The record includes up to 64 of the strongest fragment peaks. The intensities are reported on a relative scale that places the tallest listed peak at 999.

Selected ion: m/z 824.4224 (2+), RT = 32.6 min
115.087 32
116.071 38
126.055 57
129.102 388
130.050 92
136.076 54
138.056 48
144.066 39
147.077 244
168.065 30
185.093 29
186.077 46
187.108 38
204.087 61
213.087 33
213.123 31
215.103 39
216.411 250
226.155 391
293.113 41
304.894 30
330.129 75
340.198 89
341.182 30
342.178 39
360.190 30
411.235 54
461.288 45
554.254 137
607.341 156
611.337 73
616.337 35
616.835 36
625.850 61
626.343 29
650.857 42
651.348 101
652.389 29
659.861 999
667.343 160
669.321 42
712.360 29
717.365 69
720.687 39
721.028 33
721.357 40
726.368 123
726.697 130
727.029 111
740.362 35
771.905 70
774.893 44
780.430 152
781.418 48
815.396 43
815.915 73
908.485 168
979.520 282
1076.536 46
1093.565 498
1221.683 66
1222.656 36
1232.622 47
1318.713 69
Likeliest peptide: VDDPKNAQILRYES
Confidence in the match: 99%
Other possibilities: nothing close
Molecular formula: C71H114N20O25; Matched intensity: 62%; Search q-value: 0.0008; Protein match: Uncharacterized protein (HERILL_LOCUS6159, A0A7R8UM20); Protein positions: 19-32; Measured neutral mass: 1646.830 Da
What each peak is: 554.254 is y4; 667.343 is y5; 780.430 is y6; 908.485 is y7; 979.520 is y8; 1093.565 is y9; 611.337 is y10^2; 1318.713 is y11; 659.861 is y11^2; 717.365 is y12^2; 774.893 is y13^2; 215.103 is b2; 330.129 is b3; 669.321 is b6; 740.362 is b7; 625.850 is b11^2; 771.905 is b13^2; 1076.536 is y9-17; 650.857 is y11-18^2; 651.348 is y11-17^2; 616.835 is b11-18^2; 187.108 is a2; 712.360 is a7; 815.915 is precursor-17^2; 185.093 is internal-DP-28; 213.087 is internal-DP; 226.155 is internal-PK; 293.113 is internal-YE; 340.198 is internal-PKN; 341.182 is internal-DPK; 411.235 is internal-PKNA; 136.076 is imm. Y

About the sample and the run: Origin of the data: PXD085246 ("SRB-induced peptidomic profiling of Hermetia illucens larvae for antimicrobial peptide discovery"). Biological source: Hermetia illucens. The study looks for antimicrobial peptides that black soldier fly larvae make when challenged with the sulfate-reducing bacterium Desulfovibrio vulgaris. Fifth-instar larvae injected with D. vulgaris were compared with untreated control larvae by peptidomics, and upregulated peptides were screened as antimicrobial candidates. Sample details: material: whole larvae; time: fifth-instar larvae, 24 h after challenge; treatment: untreated control; extract: 8 M urea lysate, ultrafiltration filtrate (peptides). The workflow contained no protease digestion step. Mass spectrometer: Q Exactive HF-X. Fragmentation method: HCD.